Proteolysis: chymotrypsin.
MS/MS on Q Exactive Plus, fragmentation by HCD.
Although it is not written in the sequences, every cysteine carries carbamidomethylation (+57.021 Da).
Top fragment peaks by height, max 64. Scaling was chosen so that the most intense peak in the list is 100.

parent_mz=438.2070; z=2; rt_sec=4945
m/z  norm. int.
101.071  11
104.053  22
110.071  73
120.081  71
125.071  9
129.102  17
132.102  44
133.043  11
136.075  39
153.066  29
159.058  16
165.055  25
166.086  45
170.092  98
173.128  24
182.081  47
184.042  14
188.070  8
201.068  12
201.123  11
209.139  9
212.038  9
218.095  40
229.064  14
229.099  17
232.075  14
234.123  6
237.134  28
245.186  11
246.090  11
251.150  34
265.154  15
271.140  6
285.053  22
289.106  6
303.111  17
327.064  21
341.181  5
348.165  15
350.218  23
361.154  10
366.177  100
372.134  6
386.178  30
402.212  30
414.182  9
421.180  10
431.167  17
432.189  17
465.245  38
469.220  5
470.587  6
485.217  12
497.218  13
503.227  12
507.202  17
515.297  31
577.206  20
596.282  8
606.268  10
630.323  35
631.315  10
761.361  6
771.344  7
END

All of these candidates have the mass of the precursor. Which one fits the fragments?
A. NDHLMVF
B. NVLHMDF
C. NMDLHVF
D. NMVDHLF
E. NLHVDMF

Option C: NMDLHVF.

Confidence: 0.99
Peaks accounted for: 166.09: y1; 265.15: y2; 402.21: y3; 515.30: y4; 630.32: y5; 761.36: y6; 246.09: b2; 229.06: b2-NH3; 218.10: a2; 350.22: int(LHV); 366.18: int(DLH); 465.25: int(DLHV); 497.22: int(MDLH); 104.05: M immonium; 110.07: H immonium; 120.08: F immonium